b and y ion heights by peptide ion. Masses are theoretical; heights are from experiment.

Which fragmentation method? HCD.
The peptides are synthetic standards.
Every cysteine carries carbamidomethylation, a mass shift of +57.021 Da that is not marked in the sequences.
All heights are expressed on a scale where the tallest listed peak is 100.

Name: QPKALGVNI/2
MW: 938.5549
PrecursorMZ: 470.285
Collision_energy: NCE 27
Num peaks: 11
132.102 58 y_1
246.145 100 y_2
345.213 4 y_3
354.214 4 b_3
404.737 14 b_8(2+)
425.251 3 b_4
595.356 5 b_6
694.425 18 b_7
714.451 3 y_7
808.468 23 b_8
811.504 5 y_8

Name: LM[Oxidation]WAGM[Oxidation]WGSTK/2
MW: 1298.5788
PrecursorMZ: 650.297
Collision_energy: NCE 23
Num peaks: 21
147.113 2 y_1
248.160 3 y_2
261.127 58 b_2
335.193 4 y_3
392.214 6 y_4
447.206 15 b_3
518.243 11 b_4
520.237 8 y_9(2+)
575.265 1 b_5
578.293 6 y_5
593.755 22 y_10(2+)
722.300 2 b_6
725.329 2 y_6
782.350 31 y_7
853.387 27 y_8
908.379 2 b_7
965.401 1 b_8
1039.467 100 y_9
1052.433 1 b_9
1153.480 1 b_10
1186.502 2 y_10

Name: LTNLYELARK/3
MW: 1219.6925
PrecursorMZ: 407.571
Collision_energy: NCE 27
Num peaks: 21
147.113 3 y_1
187.629 1 y_3(2+)
215.139 16 b_2
244.171 6 y_4(2+)
303.214 4 y_2
308.692 2 y_5(2+)
329.182 23 b_3
374.251 19 y_3
390.224 16 y_6(2+)
442.266 5 b_4
446.766 24 y_7(2+)
487.335 34 y_4
503.788 51 y_8(2+)
537.801 2 b_9(2+)
554.311 100 y_9(2+)
605.329 1 b_5
616.378 60 y_5
734.372 1 b_6
779.441 86 y_6
892.525 22 y_7
1006.568 1 y_8

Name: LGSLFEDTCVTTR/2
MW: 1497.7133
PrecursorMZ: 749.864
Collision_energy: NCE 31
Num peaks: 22
171.113 16 b_2
175.119 11 y_1
258.145 52 b_3
276.167 7 y_2
369.184 2 y_6(2+)
371.229 5 b_4
377.214 23 y_3
476.283 9 y_4
518.297 3 b_5
564.753 5 y_9(2+)
621.295 2 y_10(2+)
636.313 16 y_5
647.340 2 b_6
737.361 40 y_6
762.367 1 b_7
852.388 58 y_7
863.415 1 b_8
981.431 91 y_8
1128.499 100 y_9
1241.583 10 y_10
1328.615 5 y_11
1385.637 8 y_12

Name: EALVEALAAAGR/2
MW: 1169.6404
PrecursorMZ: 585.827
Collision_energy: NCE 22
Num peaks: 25
175.119 3 y_1
201.087 23 b_2
232.140 12 y_2
303.178 18 y_3
314.171 41 b_3
374.215 34 y_4
379.711 1 y_8(2+)
413.239 28 b_4
429.246 7 y_9(2+)
445.252 53 y_5
485.788 12 y_10(2+)
521.306 1 y_11(2+)
542.282 11 b_5
558.336 38 y_6
613.319 13 b_6
629.373 50 y_7
726.403 12 b_7
758.416 100 y_8
797.440 10 b_8
857.484 41 y_9
868.477 5 b_9
939.515 3 b_10
970.568 10 y_10
996.536 1 b_11
1041.605 1 y_11

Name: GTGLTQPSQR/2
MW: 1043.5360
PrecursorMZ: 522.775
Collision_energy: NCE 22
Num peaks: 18
159.076 6 b_2
175.119 7 y_1
216.098 4 b_3
303.178 3 y_2
329.182 18 b_4
358.688 6 y_6(2+)
390.210 2 y_3
415.230 4 y_7(2+)
443.741 15 y_8(2+)
487.262 100 y_4
494.265 3 y_9(2+)
558.288 27 b_6
615.321 29 y_5
716.369 58 y_6
742.373 1 b_8
829.453 3 y_7
870.432 3 b_9
886.474 14 y_8

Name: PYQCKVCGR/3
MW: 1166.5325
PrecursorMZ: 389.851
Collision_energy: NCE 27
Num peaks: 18
175.119 4 y_1
232.140 9 y_2
246.123 4 y_4(2+)
261.123 11 b_2
310.171 6 y_5(2+)
339.157 1 b_5(2+)
388.692 3 b_6(2+)
389.182 9 b_3
390.186 73 y_6(2+)
392.171 55 y_3
454.215 17 y_7(2+)
491.239 41 y_4
535.747 100 y_8(2+)
549.213 6 b_4
619.334 18 y_5
677.308 3 b_5
779.365 37 y_6
907.424 1 y_7

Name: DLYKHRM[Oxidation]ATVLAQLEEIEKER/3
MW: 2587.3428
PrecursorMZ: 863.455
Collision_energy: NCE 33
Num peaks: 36
175.119 36 y_1
229.118 20 b_2
304.162 12 y_2
392.182 6 b_3
402.217 6 y_6(2+)
407.222 4 b_6(2+)
432.257 31 y_3
466.738 4 y_7(2+)
516.258 6 b_8(2+)
523.280 13 y_8(2+)
561.299 27 y_4
566.782 29 b_9(2+)
587.309 10 y_9(2+)
616.316 51 b_10(2+)
622.828 11 y_10(2+)
672.858 58 b_11(2+)
674.383 37 y_5
679.370 6 y_11(2+)
708.377 55 b_12(2+)
772.406 47 b_13(2+)
803.426 54 y_6
813.437 6 b_6
814.946 6 y_14(2+)
828.948 14 b_14(2+)
893.469 11 b_15(2+)
932.468 100 y_7
957.991 8 b_16(2+)
966.515 4 y_16(2+)
1035.044 14 y_17(2+)
1045.552 71 y_8
1099.092 5 y_18(2+)
1173.611 33 y_9
1231.625 5 b_10
1244.648 42 y_10
1344.709 4 b_11
1357.732 15 y_11